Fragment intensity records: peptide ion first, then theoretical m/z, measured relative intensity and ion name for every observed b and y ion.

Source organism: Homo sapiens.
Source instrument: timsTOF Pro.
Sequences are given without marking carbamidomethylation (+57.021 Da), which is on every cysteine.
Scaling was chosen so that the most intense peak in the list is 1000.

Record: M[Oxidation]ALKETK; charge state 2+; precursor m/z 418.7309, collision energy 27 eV
productMz 332.1638 height 381 label b3+
productMz 377.2031 height 303 label y3+
productMz 505.2980 height 461 label y4+
productMz 589.3014 height 232 label b5+
productMz 618.3821 height 1000 label y5+

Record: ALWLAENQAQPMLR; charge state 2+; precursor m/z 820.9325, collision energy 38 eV
productMz 288.2030 height 965 label y2+
productMz 371.2078 height 686 label b3+
productMz 484.2918 height 1000 label b4+
productMz 516.2963 height 954 label y4+
productMz 644.3549 height 849 label y5+
productMz 715.3920 height 942 label y6+
productMz 843.4506 height 802 label y7+
productMz 957.4935 height 954 label y8+
productMz 1125.5687 height 907 label b10+
productMz 1157.5731 height 686 label y10+

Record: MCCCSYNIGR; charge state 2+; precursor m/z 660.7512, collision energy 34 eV
productMz 232.1404 height 302 label y2+
productMz 292.0784 height 313 label b2+
productMz 345.2245 height 353 label y3+
productMz 452.1091 height 227 label b3+
productMz 459.2674 height 453 label y4+
productMz 612.1397 height 122 label b4+
productMz 622.3307 height 209 label y5+
productMz 709.3628 height 586 label y6+
productMz 869.3934 height 1000 label y7+
productMz 1029.4241 height 496 label y8+
productMz 1189.4547 height 68 label y9+

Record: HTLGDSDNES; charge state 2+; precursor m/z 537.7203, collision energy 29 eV
productMz 239.1139 height 1000 label b2+
productMz 352.1979 height 492 label b3+
productMz 524.2463 height 914 label b5+
productMz 611.2784 height 609 label b6+
productMz 723.2427 height 289 label y7+
productMz 726.3053 height 961 label b7+
productMz 840.3483 height 586 label b8+
productMz 969.3908 height 844 label b9+

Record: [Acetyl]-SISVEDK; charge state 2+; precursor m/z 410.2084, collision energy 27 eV
productMz 262.1397 height 805 label y2+
productMz 391.1823 height 355 label y3+
productMz 429.2344 height 385 label b4+
productMz 490.2508 height 1000 label y4+
productMz 690.3668 height 524 label y6+

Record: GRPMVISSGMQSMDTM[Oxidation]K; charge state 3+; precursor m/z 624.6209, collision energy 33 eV
productMz 294.1482 height 823 label y2+
productMz 395.1959 height 1000 label y3+
productMz 442.2231 height 761 label b4+
productMz 510.2228 height 655 label y4+
productMz 541.2915 height 708 label b5+
productMz 641.2633 height 779 label y5+
productMz 654.3755 height 823 label b6+
productMz 666.2856 height 372 label y12++
productMz 728.2953 height 832 label y6+
productMz 741.4076 height 451 label b7+
productMz 856.3539 height 682 label y7+
productMz 885.4611 height 442 label b9+
productMz 1016.5016 height 558 label b10+
productMz 1044.4159 height 80 label y9+

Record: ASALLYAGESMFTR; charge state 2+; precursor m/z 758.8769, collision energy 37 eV
productMz 230.1135 height 574 label b3+
productMz 343.1976 height 546 label b4+
productMz 423.2350 height 519 label y3+
productMz 456.2816 height 312 label b5+
productMz 554.2755 height 568 label y4+
productMz 619.3450 height 372 label b6+
productMz 641.3076 height 481 label y5+
productMz 690.3821 height 628 label b7+
productMz 770.3502 height 339 label y6+
productMz 827.3716 height 1000 label y7+
productMz 876.4462 height 104 label b9+
productMz 898.4088 height 776 label y8+
productMz 1061.4720 height 410 label y9+
productMz 1174.5562 height 213 label y10+
productMz 1287.6401 height 339 label y11+
productMz 1358.6772 height 350 label y12+

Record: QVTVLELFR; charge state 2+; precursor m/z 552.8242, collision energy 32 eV
productMz 435.2714 height 418 label y3+
productMz 564.3140 height 693 label y4+
productMz 670.3770 height 431 label b6+
productMz 677.3981 height 771 label y5+
productMz 776.4665 height 359 label y6+
productMz 877.5142 height 1000 label y7+
productMz 976.5826 height 320 label y8+

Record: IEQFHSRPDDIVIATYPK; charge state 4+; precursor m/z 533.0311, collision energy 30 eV
productMz 244.1656 height 706 label y2+
productMz 407.2289 height 754 label y3+
productMz 508.2766 height 613 label y4+
productMz 579.3137 height 1000 label y5+
productMz 613.2834 height 822 label b10++
productMz 655.3198 height 454 label b5+
productMz 692.3978 height 620 label y6+
productMz 694.3826 height 736 label y12++
productMz 719.3597 height 945 label b12++
productMz 791.4662 height 454 label y7+
productMz 1225.5596 height 644 label b10+

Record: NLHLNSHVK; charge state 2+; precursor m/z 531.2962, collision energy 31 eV
productMz 365.1932 height 659 label b3+
productMz 383.2401 height 566 label y3+
productMz 470.2722 height 589 label y4+
productMz 584.3151 height 566 label y5+
productMz 679.3522 height 620 label b6+
productMz 697.3992 height 830 label y6+
productMz 834.4581 height 1000 label y7+
productMz 947.5421 height 690 label y8+

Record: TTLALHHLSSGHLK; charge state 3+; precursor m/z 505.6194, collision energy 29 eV
productMz 260.1969 height 151 label y2+
productMz 454.2773 height 219 label y4+
productMz 508.2752 height 277 label y9++
productMz 564.8173 height 311 label y10++
productMz 600.3358 height 705 label y11++
productMz 628.3307 height 182 label b12++
productMz 628.3413 height 452 label y6+
productMz 637.3668 height 185 label b6+
productMz 656.8779 height 1000 label y12++
productMz 707.4017 height 261 label y13++
productMz 741.4254 height 557 label y7+
productMz 878.4843 height 486 label y8+
productMz 974.5418 height 163 label b9+
productMz 1015.5432 height 92 label y9+
productMz 1128.6272 height 169 label y10+

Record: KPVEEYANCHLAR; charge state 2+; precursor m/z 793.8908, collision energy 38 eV
productMz 226.1550 height 451 label b2+
productMz 246.1561 height 577 label y2+
productMz 325.2234 height 307 label b3+
productMz 359.2401 height 322 label y3+
productMz 454.2660 height 460 label b4+
productMz 496.2990 height 215 label y4+
productMz 583.3086 height 399 label b5+
productMz 656.3297 height 454 label y5+
productMz 746.3719 height 377 label b6+
productMz 770.3726 height 1000 label y6+
productMz 817.4091 height 233 label b7+
productMz 841.4097 height 862 label y7+
productMz 931.4520 height 322 label b8+
productMz 1004.4731 height 905 label y8+
productMz 1091.4827 height 160 label b9+
productMz 1133.5156 height 242 label y9+
productMz 1228.5415 height 288 label b10+
productMz 1262.5582 height 386 label y10+
productMz 1361.6267 height 282 label y11+
productMz 1412.6627 height 120 label b12+
productMz 1458.6794 height 261 label y12+